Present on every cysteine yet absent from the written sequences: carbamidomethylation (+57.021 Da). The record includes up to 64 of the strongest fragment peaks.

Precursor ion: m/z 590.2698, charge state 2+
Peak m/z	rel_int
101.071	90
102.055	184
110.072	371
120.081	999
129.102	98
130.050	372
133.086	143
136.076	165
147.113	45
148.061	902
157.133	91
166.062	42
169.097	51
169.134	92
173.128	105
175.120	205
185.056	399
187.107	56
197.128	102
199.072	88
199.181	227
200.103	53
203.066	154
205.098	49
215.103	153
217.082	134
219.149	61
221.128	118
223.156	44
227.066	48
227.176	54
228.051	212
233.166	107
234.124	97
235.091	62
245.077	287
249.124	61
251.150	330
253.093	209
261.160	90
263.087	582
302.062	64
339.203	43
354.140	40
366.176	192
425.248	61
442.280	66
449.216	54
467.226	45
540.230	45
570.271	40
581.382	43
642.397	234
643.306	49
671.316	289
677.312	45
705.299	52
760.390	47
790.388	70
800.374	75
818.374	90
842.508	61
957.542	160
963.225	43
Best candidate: LHDTFGFVDE
Confidence: confident, 99%
Modifications: none | Elemental formula: C54H74N12O18 | Monoisotopic mass: 1178.5244 Da | Precursor mass error: +0.5 ppm | Explained intensity: 60% | Taxon: Mus musculus | Precursor neutral mass: 1178.525 Da | Termini: one end was not made by the enzyme
Ions assigned:
102.055	imm E
110.072	imm H
120.081	imm F
130.050	y1-H2O+
148.061	y1+
187.107	internal VD-CO
199.072	internal DT-H2O
205.098	internal FG
215.103	internal VD
217.082	internal DT
221.128	internal TF-CO
223.156	a2+
245.077	y2-H2O+
249.124	internal TF
251.150	b2+
253.093	internal HD
263.087	y2+
354.140	internal HDT
366.176	b3+
449.216	b4-H2O+
467.226	b4+
671.316	b6+
790.388	a7+
800.374	b7-H2O+
818.374	b7+

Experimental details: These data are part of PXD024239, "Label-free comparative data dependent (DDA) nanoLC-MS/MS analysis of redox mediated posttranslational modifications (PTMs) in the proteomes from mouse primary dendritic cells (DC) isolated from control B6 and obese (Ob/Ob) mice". The sample under study is from Mus musculus. The study asks whether obesity and type 2 diabetes-like metabolic conditions increase glycation, glycoxidation and carbonylation of proteins in antigen presenting cells. Dendritic cells were isolated from leptin-deficient Ob/Ob mice and age-matched C57BL/6 controls in biological triplicates, and label-free bottom-up proteomics mapped redox-mediated post-translational modifications. Digested with trypsin. Instrument = Q Exactive HF.